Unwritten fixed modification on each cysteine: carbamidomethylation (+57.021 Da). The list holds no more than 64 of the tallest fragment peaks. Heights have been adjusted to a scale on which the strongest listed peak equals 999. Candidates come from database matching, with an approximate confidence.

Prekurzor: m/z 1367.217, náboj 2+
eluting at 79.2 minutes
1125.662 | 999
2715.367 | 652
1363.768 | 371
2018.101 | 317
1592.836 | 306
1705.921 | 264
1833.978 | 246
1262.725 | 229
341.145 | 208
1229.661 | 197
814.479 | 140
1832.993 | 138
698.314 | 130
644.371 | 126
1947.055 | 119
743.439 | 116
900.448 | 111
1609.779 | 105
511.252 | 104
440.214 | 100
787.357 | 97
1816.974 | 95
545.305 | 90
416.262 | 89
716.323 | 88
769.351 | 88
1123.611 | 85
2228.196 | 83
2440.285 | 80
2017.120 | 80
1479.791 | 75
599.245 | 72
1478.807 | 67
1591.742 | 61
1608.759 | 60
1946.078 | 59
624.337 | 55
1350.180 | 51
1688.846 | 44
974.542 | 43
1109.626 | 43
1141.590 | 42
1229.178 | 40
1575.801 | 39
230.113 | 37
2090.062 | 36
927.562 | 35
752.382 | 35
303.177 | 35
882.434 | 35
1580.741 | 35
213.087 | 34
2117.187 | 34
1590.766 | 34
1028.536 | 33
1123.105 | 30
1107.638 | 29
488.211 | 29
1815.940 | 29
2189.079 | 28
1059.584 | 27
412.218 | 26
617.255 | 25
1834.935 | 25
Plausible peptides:
  EFPDQVAIQLNDTHPTLAVVELQR	almost certain
Intensity explained: 74%
Bonds covered: 18 of 23
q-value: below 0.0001
Source protein: Alpha-1,4 glucan phosphorylase (SMACR_09126, A0A8S8ZGG3)
Location: 378-401
Stretches of unproven order: E1-D4, P15-T16, Q23-R24
Labelled peaks: 213.087 -> internal PD, 303.177 -> y2, 341.145 -> internal PDQ, 416.262 -> y3, 440.214 -> internal PDQV, 488.211 -> internal FPDQ, 511.252 -> internal PDQVA, 545.305 -> y4, 599.245 -> b5-H2O, 617.255 -> b5, 624.337 -> internal PDQVAI, 644.371 -> y5, 698.314 -> b6-H2O, 716.323 -> b6, 743.439 -> y6, 769.351 -> b7-H2O, 787.357 -> b7, 814.479 -> y7, 882.434 -> b8-H2O, 900.448 -> b8, 927.562 -> y8, 1107.638 -> y10-H2O, 1123.105 -> y20++, 1125.662 -> y10, 1141.590 -> b10, 1262.725 -> y11, 1363.768 -> y12, 1478.807 -> y13, 1575.801 -> y14-NH3, 1590.766 -> b14-H2O, 1591.742 -> b14-NH3, 1592.836 -> y14, 1608.759 -> b14, 1705.921 -> y15, 1816.974 -> y16-NH3, 1833.978 -> y16, 1947.055 -> y17, 2018.101 -> y18, 2090.062 -> b19, 2117.187 -> y19, 2228.196 -> y20-NH3, 2440.285 -> y22-NH3

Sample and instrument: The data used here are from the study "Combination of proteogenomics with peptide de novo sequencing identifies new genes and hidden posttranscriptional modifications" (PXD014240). The sample under study is from Sordaria macrospora. Experimental condition: strain: R19027 (wild type); genotype: wild type; genome: PRJNA391581; material: mycelium; time: 7 days; medium: BMM liquid medium; method: trypsin digestion, pH 8. Digestion: trypsin.